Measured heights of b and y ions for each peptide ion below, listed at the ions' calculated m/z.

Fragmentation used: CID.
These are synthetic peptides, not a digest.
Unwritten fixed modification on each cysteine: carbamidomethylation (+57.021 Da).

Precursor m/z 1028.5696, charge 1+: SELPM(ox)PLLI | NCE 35
330.166 / 1 b3;
358.270 / 1 y3;
427.219 / 3 b4;
455.323 / 28 y4;
574.254 / 11 b5;
602.358 / 1 y5;
671.307 / 3 b6;
699.411 / 99 y6;
784.391 / 23 b7;
812.495 / 19 y7;
897.475 / 100 b8;
941.538 / 1 y8

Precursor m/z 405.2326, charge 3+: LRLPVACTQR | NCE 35
152.092 / 1 y2++;
175.119 / 12 y1;
192.142 / 1 b3++;
202.616 / 5 y3++;
240.668 / 23 b4++;
270.192 / 5 b2;
282.632 / 60 y4++;
290.202 / 31 b5++;
303.178 / 10 y2;
318.150 / 63 y5++;
325.721 / 100 b6++;
367.684 / 3 y6++;
383.277 / 40 b3;
405.736 / 1 b7++;
416.211 / 3 y7++;
456.260 / 11 b8++;
472.753 / 7 y8++;
480.329 / 6 b4;
520.289 / 8 b9++;
550.803 / 7 y9++;
564.256 / 60 y4;
579.398 / 43 b5;
635.293 / 42 y5;
650.435 / 29 b6;
734.361 / 1 y6;
810.465 / 3 b7

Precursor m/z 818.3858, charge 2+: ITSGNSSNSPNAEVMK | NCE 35
278.153 / 13 y2;
302.171 / 1 b3;
359.193 / 2 b4;
377.222 / 19 y3;
438.218 / 3 y8++;
473.235 / 8 b5;
495.240 / 1 y9++;
506.264 / 19 y4;
560.267 / 5 b6;
577.301 / 9 y5;
582.272 / 1 y11++;
639.293 / 5 y12++;
647.299 / 7 b7;
667.804 / 6 y13++;
691.344 / 5 y6;
711.320 / 72 y14++;
761.844 / 34 y15++;
788.397 / 100 y7;
848.374 / 14 b9;
875.429 / 72 y8;
945.427 / 1 b10;
989.472 / 45 y9;
1059.470 / 9 b11;
1076.504 / 53 y10;
1130.507 / 9 b12;
1163.536 / 45 y11;
1259.550 / 15 b13;
1277.579 / 10 y12;
1334.600 / 8 y13;
1358.618 / 14 b14;
1421.633 / 13 y14;
1489.659 / 9 b15;
1522.680 / 1 y15

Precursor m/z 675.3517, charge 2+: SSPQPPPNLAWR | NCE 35
272.124 / 1 b3;
361.198 / 1 y2;
400.183 / 8 b4;
427.238 / 1 y7++;
432.235 / 1 y3;
475.764 / 9 y8++;
497.235 / 1 b5;
545.319 / 1 y4;
588.320 / 100 y10++;
594.288 / 1 b6;
659.362 / 1 y5;
691.341 / 1 b7;
756.415 / 1 y6;
805.384 / 1 b8;
853.468 / 3 y7;
918.468 / 1 b9;
950.521 / 52 y8;
989.505 / 1 b10;
1078.579 / 1 y9;
1175.584 / 1 b11;
1175.632 / 1 y10

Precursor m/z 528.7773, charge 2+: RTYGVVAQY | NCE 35
182.081 / 20 y1;
258.156 / 2 b2;
289.158 / 1 b5++;
310.140 / 22 y2;
338.692 / 9 b6++;
374.211 / 55 b7++;
381.177 / 26 y3;
421.219 / 3 b3;
438.240 / 47 b8++;
478.241 / 1 b4;
480.245 / 42 y4;
577.309 / 84 b5;
579.314 / 1 y5;
636.335 / 2 y6;
676.378 / 100 b6;
747.415 / 44 b7;
799.398 / 2 y7;
875.473 / 69 b8;
900.446 / 1 y8

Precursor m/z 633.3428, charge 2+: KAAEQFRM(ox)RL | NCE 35
200.139 / 1 b2;
271.176 / 4 b3;
288.203 / 13 y2;
338.177 / 1 b6++;
400.219 / 13 b4;
416.227 / 4 b7++;
433.737 / 27 y6++;
435.238 / 11 y3;
489.745 / 2 b8++;
498.258 / 5 y7++;
528.278 / 5 b5;
533.777 / 8 y8++;
567.795 / 100 b9++;
569.295 / 40 y9++;
591.340 / 7 y4;
675.346 / 4 b6;
738.408 / 1 y5;
831.447 / 20 b7;
866.466 / 14 y6;
978.483 / 8 b8;
995.509 / 2 y7;
1066.546 / 2 y8;
1134.584 / 1 b9;
1137.583 / 3 y9

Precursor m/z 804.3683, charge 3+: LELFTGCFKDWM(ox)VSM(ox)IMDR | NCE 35
243.134 / 6 b2;
267.639 / 1 y4++;
290.146 / 1 y2;
341.157 / 2 y5++;
356.218 / 10 b3;
384.673 / 3 y6++;
421.186 / 6 y3;
434.207 / 2 y7++;
503.286 / 7 b4;
507.724 / 4 y8++;
534.270 / 7 y4;
600.764 / 7 y9++;
604.334 / 7 b5;
606.292 / 3 b10++;
661.356 / 3 b6;
681.306 / 15 y5;
699.332 / 13 b11++;
722.325 / 18 y11++;
768.338 / 59 y6;
772.849 / 22 b12++;
795.859 / 34 y12++;
821.386 / 4 b7;
865.899 / 5 b14++;
867.406 / 30 y7;
875.875 / 18 y13++;
904.385 / 54 y14++;
939.417 / 8 b15++;
954.909 / 83 y15++;
1014.442 / 11 y8;
1061.479 / 6 b17++;
1084.985 / 100 y17++;
1096.550 / 6 b9;
1118.993 / 7 b18++;
1149.507 / 6 y18++;
1200.521 / 2 y9;
1211.577 / 7 b10;
1315.548 / 2 y10;
1397.656 / 4 b11;
1544.691 / 1 b12;
1643.760 / 1 b13

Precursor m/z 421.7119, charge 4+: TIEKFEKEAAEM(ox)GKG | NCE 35
131.081 / 1 y3++;
204.134 / 1 y2;
204.599 / 1 y4++;
215.139 / 7 b2;
261.156 / 4 y3;
269.121 / 1 y5++;
292.832 / 1 b7+++;
304.639 / 1 y6++;
310.176 / 1 b5++;
340.158 / 1 y7++;
344.182 / 3 b3;
355.834 / 1 y10+++;
359.526 / 1 b9+++;
374.697 / 1 b6++;
383.205 / 5 b10+++;
404.857 / 1 y11+++;
408.191 / 7 y4;
426.219 / 1 b11+++;
438.745 / 1 b7++;
447.555 / 2 y12+++;
475.231 / 4 b12+++;
490.570 / 100 y13+++;
494.238 / 2 b13+++;
503.266 / 1 b8++;
528.264 / 20 y14+++;
533.248 / 2 y10++;
536.936 / 3 b14+++;
537.234 / 3 y5;
574.303 / 3 b10++;
606.782 / 3 y11++;
608.271 / 1 y6;
619.345 / 1 b5;
638.825 / 1 b11++;
679.308 / 1 y7;
712.342 / 1 b12++;
735.351 / 1 y13++;
740.853 / 1 b13++;
748.388 / 1 b6;
808.351 / 1 y8;
936.445 / 1 y9

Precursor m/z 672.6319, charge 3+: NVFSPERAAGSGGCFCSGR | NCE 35
214.119 / 11 b2;
232.140 / 3 y2;
240.105 / 1 y4++;
313.639 / 4 y5++;
319.172 / 6 y3;
361.187 / 17 b3;
393.655 / 7 y6++;
415.711 / 2 b7++;
422.165 / 6 y7++;
448.219 / 15 b4;
450.676 / 9 y8++;
451.230 / 4 b8++;
479.203 / 8 y4;
494.192 / 7 y9++;
515.259 / 8 b10++;
522.703 / 16 y10++;
545.272 / 6 b5;
558.221 / 9 y11++;
558.775 / 21 b11++;
587.286 / 17 b12++;
615.797 / 23 b13++;
626.271 / 19 y5;
736.312 / 9 y14++;
769.346 / 10 b15++;
784.838 / 79 y15++;
786.302 / 15 y6;
828.354 / 100 y16++;
830.416 / 8 b7;
843.324 / 17 y7;
849.362 / 10 b16++;
892.878 / 34 b17++;
900.345 / 19 y8;
972.490 / 10 b9;
987.377 / 5 y9;
1029.511 / 4 b10;
1044.399 / 7 y10;
1115.436 / 1 y11;
1116.543 / 6 b11;
1173.565 / 2 b12;
1186.473 / 1 y12;
1230.586 / 1 b13;
1342.574 / 1 y13;
1390.617 / 1 b14

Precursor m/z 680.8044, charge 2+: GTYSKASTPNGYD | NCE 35
297.108 / 3 y2;
304.656 / 1 b6++;
322.140 / 1 b3;
348.172 / 1 b7++;
354.130 / 3 y3;
409.172 / 7 b4;
447.222 / 1 b9++;
468.173 / 2 y4;
504.243 / 2 b10++;
520.238 / 4 y10++;
532.754 / 1 b11++;
537.267 / 13 b5;
565.225 / 100 y5;
601.770 / 20 y11++;
608.304 / 13 b6;
614.286 / 51 b12++;
652.294 / 4 y12++;
666.273 / 58 y6;
695.336 / 47 b7;
753.305 / 13 y7;
796.384 / 93 b8;
824.342 / 19 y8;
893.436 / 3 b9;
952.437 / 5 y9;
1007.479 / 5 b10;
1039.469 / 8 y10;
1064.501 / 8 b11;
1202.532 / 1 y11;
1227.564 / 1 b12